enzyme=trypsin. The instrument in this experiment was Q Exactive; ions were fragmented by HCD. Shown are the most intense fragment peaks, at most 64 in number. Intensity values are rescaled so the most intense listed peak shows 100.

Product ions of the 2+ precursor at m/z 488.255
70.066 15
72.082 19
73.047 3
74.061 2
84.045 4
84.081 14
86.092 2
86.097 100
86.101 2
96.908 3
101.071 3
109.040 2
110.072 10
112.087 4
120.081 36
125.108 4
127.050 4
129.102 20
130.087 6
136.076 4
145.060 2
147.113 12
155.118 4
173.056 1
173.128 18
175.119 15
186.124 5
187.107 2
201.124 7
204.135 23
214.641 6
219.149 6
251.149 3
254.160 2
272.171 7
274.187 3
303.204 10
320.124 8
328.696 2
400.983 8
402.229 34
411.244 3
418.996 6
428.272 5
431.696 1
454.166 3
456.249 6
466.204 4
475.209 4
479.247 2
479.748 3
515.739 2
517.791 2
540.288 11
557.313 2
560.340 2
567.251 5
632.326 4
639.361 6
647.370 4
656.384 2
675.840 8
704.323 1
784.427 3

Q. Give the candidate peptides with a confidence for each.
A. GDFVERPR
Confidence in the match: 0.99
Alternative assignments: none in contention

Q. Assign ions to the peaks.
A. 175.119 = y1 | 272.171 = y2 | 428.272 = y3 | 557.313 = y4 | 656.384 = y5 | 328.696 = y5²⁺ | 402.229 = y6²⁺ | 173.056 = b2 | 320.124 = b3 | 254.160 = y2-H2O | 411.244 = y3-NH3 | 540.288 = y4-NH3 | 639.361 = y5-NH3 | 145.060 = a2 | 479.247 = p-H2O²⁺ | 70.066 = immonium P | 72.082 = immonium V | 84.045 = immonium E-H2O | 112.087 = immonium R-NH3 | 120.081 = immonium F

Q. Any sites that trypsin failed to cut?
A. None were missed.

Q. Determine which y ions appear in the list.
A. y1, y2, y3, y4, y5 and y6.